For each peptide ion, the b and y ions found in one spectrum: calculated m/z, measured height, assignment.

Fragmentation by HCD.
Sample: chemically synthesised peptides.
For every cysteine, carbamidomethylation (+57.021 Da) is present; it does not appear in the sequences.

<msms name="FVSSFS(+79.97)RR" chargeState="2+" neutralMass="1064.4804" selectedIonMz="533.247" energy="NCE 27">
<masses>175.12 247.14 331.22 334.18 366.66 410.18 459.71 498.22 645.29 732.32 819.35</masses>
<heights>40 68 40 9 14 65 24 8 5 18 100</heights>
<ion>"y1+" "b2+" "y2+" "b3+" "y5++" "y6++" "y7++" "y3+" "y4+" "y5+" "y6+"</ion>
</msms>

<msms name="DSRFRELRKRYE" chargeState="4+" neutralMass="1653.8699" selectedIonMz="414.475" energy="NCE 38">
<masses>148.06 203.07 251.15 288.84 298.16 311.12 331.67 354.19 359.17 376.21 383.89 396.19 432.76 432.91 448.93 467.22 497.28 503.28 506.24 530.79 594.83 595.32</masses>
<heights>30 4 1 3 3 11 21 6 10 7 9 26 100 31 4 11 27 16 3 4 4 26</heights>
<ion>"y1+" "b2+" "y5+++" "y6+++" "y4++" "y2+" "b5++" "b8+++" "b3+" "y5++" "y8+++" "b6++" "y6++" "y9+++" "b10+++" "y3+" "y7++" "b11+++" "b4+" "b8++" "b9++" "y4+"</ion>
</msms>

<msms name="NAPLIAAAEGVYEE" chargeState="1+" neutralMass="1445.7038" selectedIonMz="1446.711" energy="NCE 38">
<masses>186.09 283.14 396.22 440.17 509.31 580.35 651.38</masses>
<heights>33 100 45 7 20 19 14</heights>
<ion>"b2+" "b3+" "b4+" "y3+" "b5+" "b6+" "b7+"</ion>
</msms>

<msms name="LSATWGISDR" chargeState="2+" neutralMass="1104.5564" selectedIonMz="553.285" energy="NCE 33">
<masses>175.12 201.12 272.16 290.15 367.19 373.21 377.18 417.71 490.26 547.28 733.36 816.43 834.41 905.45 992.48</masses>
<heights>27 28 3 3 6 7 20 4 12 100 78 2 45 46 37</heights>
<ion>"y1+" "b2+" "b3+" "y2+" "y6++" "b4+" "y3+" "y7++" "y4+" "y5+" "y6+" "b8+" "y7+" "y8+" "y9+"</ion>
</msms>

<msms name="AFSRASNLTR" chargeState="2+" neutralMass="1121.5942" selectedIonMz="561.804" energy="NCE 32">
<masses>175.12 219.11 276.17 306.14 367.68 389.25 409.24 424.22 452.75 462.25 474.75 503.29 526.29 533.28 590.33 620.32 661.36 734.36 847.44 948.49</masses>
<heights>100 49 14 6 2 6 4 5 11 17 7 9 7 7 28 8 57 33 33 33</heights>
<ion>"y1+" "b2+" "y2+" "b3+" "b7++" "y3+" "y7++" "b8++" "y8++" "b4+" "b9++" "y4+" "y9++" "b5+" "y5+" "b6+" "y6+" "b7+" "b8+" "b9+"</ion>
</msms>

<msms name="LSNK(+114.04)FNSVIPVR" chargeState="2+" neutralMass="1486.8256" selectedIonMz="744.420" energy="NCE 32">
<masses>175.12 201.12 371.24 484.32 557.30 583.39 587.34 644.36 670.42 687.88 704.37 784.47 931.54 1004.52 1117.60 1173.67 1287.72</masses>
<heights>14 5 100 24 9 9 4 6 21 5 7 49 70 5 5 12 4</heights>
<ion>"y1+" "b2+" "y3+" "y4+" "b4+" "y5+" "y9++" "y10++" "y6+" "y11++" "b5+" "y7+" "y8+" "b8+" "b9+" "y9+" "y10+"</ion>
</msms>

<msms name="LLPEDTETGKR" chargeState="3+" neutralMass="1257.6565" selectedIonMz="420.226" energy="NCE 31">
<masses>175.12 227.18 231.15 295.67 303.21 346.19 360.24 403.70 461.28 468.23 516.75 573.29 590.33 691.37 806.40 899.44 935.44</masses>
<heights>47 27 11 2 7 11 32 17 54 20 94 7 27 52 100 2 80</heights>
<ion>"y1+" "b2+" "y4++" "y5++" "y2+" "y6++" "y3+" "y7++" "y4+" "y8++" "y9++" "y10++" "y5+" "y6+" "y7+" "b8+" "y8+"</ion>
</msms>

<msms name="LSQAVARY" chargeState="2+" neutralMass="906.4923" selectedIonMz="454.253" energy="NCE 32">
<masses>182.08 201.12 254.65 329.18 338.18 400.22 409.22 499.29 508.29 579.32 707.38 726.43 794.42</masses>
<heights>13 19 4 3 13 3 45 1 52 100 55 1 71</heights>
<ion>"y1+" "b2+" "y4++" "b3+" "y2+" "b4+" "y3+" "b5+" "y4+" "y5+" "y6+" "b7+" "y7+"</ion>
</msms>

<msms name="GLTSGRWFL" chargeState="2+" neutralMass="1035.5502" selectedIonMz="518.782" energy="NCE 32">
<masses>132.10 171.11 272.16 279.17 416.21 433.73 453.24 572.32 621.35 678.37 758.39 765.40 866.45 905.46</masses>
<heights>13 25 7 6 3 3 4 7 3 42 7 76 100 10</heights>
<ion>"y1+" "b2+" "b3+" "y2+" "b5+" "y7++" "b8++" "b6+" "y4+" "y5+" "b7+" "y6+" "y7+" "b8+"</ion>
</msms>